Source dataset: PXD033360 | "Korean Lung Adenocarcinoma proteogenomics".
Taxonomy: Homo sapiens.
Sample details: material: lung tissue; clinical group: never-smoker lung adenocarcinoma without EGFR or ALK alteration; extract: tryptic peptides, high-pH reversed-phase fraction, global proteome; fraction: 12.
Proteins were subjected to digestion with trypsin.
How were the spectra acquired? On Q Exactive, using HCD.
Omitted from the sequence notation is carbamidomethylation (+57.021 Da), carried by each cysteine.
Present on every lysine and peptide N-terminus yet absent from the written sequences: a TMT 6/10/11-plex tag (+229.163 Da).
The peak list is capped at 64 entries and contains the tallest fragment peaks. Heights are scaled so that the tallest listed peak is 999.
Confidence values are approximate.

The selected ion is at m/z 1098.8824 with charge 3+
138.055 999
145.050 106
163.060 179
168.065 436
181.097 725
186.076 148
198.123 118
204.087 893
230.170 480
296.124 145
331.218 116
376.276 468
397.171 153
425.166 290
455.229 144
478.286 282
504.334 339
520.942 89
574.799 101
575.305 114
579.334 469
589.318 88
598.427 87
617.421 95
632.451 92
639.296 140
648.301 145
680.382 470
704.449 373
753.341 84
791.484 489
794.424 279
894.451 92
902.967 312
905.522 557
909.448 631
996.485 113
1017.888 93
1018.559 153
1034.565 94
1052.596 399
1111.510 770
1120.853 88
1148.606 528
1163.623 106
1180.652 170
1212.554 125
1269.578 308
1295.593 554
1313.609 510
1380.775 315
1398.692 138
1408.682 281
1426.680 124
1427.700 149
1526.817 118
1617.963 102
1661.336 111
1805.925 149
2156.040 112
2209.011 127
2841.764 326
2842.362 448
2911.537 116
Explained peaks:
* 376.276 = y1 +K
* 504.334 = y2 +Q
* 617.421 = y3 +L
* 704.449 = y4 +S
* 791.484 = y5 +S
* 905.522 = y6 +N
* 1052.596 = y7 +F
* 1180.652 = y8 +Q
* 1380.775 = y10 +SL
* 331.218 = b1 +T
* 478.286 = b2 +F
* 579.334 = b3 +T
* 680.382 = b4 +T
* 794.424 = b5 +N
* 909.448 = b6 +D
* 996.485 = b7 +S
* 1111.510 = b8 +D
* 1212.554 = b9 +T
* 1313.609 = b10 +T
* 1426.680 = b11 +I
* 1163.623 = y8-NH3
* 1295.593 = b10-H2O
* 1408.682 = b11-H2O
* 1398.692 = a11
* 230.170 = intact tag
Peptide: TFTTNDSDTTIPM[Oxidation]DESLQFNSSLQK (highly likely)
Mods: oxidation on M13; Monoisotopic mass: 3293.6015 Da; Precursor error: +7.2 ppm; Intensity explained: 50%; Cleavages seen: 20 of 24; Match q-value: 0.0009; Observed mass: 3293.625 Da